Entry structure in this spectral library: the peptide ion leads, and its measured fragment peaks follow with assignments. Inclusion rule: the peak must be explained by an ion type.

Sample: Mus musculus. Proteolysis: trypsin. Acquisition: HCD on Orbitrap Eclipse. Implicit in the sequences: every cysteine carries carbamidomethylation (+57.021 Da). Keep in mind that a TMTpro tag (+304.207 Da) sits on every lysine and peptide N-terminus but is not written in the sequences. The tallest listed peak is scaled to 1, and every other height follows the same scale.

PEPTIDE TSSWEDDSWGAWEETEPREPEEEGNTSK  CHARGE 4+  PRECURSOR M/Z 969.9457
```text
159.0915, 1.00 (imm(W))
244.1081, 0.05 (int WG)
258.1240, 0.04 (int AW)
305.2145, 0.06 (cleaved tag)
315.1452, 0.05 (int WGA)
316.1294, 0.10 (int WE)
406.2618, 0.10 (b1)
451.3197, 0.26 (y1)
493.2941, 0.09 (b2)
538.3519, 0.42 (y2)
562.3152, 0.05 (b3-H2O)
580.3259, 0.24 (b3)
639.3990, 0.14 (y3)
738.4099, 0.06 (a4)
748.3932, 0.04 (b4-H2O)
753.4413, 0.04 (y4)
766.4030, 0.22 (b4)
810.4629, 0.10 (y5)
829.9169, 0.04 (y12-H2O++)
830.4153, 0.09 (y12-NH3++)
838.9234, 0.35 (y12++)
895.4465, 0.23 (b5)
945.4621, 0.05 (y14-NH3++)
953.9678, 0.10 (y14++)
954.4696, 0.13 (y14++ 13C)
1009.4826, 0.05 (y15-H2O++)
1009.9831, 0.07 (y15-NH3++)
1010.4744, 0.21 (b6)
1018.4883, 0.10 (y15++)
1018.9901, 0.16 (y15++ 13C)
1074.0034, 0.06 (y16-H2O++)
1074.5035, 0.11 (y16-NH3++)
1083.0095, 0.17 (y16++)
1125.4993, 0.27 (b7)
1167.5416, 0.07 (y17-NH3++)
1176.0490, 0.12 (y17++)
1176.5492, 0.22 (y17++ 13C)
1194.5203, 0.20 (b8-H2O)
1212.5319, 0.33 (b8)
1231.5726, 0.06 (y19-NH3++)
1240.0786, 0.09 (y19++)
1240.5795, 0.18 (y19++ 13C)
1370.6134, 0.04 (a9)
1398.6050, 0.04 (b9)
1455.6309, 0.08 (b10)
1526.6663, 0.13 (b11)
```
Conf.: high

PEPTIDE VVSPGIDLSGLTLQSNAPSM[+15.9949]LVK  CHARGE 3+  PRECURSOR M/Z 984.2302
```text
187.1437, 0.07 (int LT-CO)
215.1388, 0.09 (int LT)
242.1497, 0.06 (int LQ)
254.1498, 0.05 (int GLT-H2O)
272.1604, 0.07 (int GLT)
273.1192, 0.06 (int SNA)
305.2142, 0.09 (cleaved tag)
314.1168, 0.06 (int PSM[+15.9949]-H2O)
332.1272, 0.12 (int PSM[+15.9949])
341.1815, 0.12 (int VSPG)
359.1923, 0.05 (int SGLT)
376.2873, 0.11 (a1)
383.1919, 0.38 (int PGID)
404.2823, 0.39 (b1)
445.2111, 0.12 (int PSM[+15.9949]L)
451.3194, 0.91 (y1)
465.8004, 0.05 (y6-CH4SO++)
497.7996, 0.17 (y6++)
503.3507, 0.50 (b2)
550.3880, 0.47 (y2)
572.3721, 0.14 (b3-H2O)
583.3084, 0.05 (int PGIDLS)
590.3827, 1.00 (b3)
663.4716, 0.27 (y3)
744.4568, 0.29 (b5)
746.5084, 0.08 (y4-CH4SO)
810.5076, 0.05 (y4)
829.5457, 0.08 (a6)
833.5411, 0.07 (y5-CH4SO)
857.5405, 0.36 (b6)
897.5384, 0.07 (y5)
930.5930, 0.57 (y6-CH4SO)
972.5667, 0.68 (b7)
994.5909, 0.56 (y6)
1001.6299, 0.12 (y7-CH4SO)
1065.6278, 0.10 (y7)
1085.6504, 0.26 (b8)
1115.6721, 0.06 (y8-CH4SO)
1172.6823, 0.13 (b9)
1179.6705, 0.06 (y8)
1202.7030, 0.10 (y9-CH4SO)
1229.7043, 0.20 (b10)
1266.7036, 0.10 (y9)
1342.7881, 0.16 (b11)
1425.8248, 0.08 (b12-H2O)
1443.8367, 0.09 (b12)
```
Conf.: high